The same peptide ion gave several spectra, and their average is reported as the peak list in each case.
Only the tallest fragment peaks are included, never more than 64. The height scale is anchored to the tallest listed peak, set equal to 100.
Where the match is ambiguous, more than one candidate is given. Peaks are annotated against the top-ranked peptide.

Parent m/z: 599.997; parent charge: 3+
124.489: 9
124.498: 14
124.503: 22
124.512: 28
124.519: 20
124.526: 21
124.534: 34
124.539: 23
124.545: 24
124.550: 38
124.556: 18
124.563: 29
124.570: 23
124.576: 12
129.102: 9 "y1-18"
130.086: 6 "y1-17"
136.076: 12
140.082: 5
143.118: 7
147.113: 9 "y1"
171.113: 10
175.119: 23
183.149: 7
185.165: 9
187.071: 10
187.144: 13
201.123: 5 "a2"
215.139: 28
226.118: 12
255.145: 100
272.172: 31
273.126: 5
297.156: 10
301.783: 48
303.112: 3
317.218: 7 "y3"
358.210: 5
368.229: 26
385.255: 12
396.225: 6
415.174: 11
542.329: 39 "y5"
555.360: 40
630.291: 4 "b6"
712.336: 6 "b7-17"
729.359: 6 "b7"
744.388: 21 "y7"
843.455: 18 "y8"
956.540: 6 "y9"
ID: LDNGMVVLLVSDPQAVK
How sure: 90%
Modified residues: none; Calculated mass: 1796.9706 Da; Explained intensity: 15%

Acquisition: Organism(s): Escherichia coli. Fragmentation used: HCD.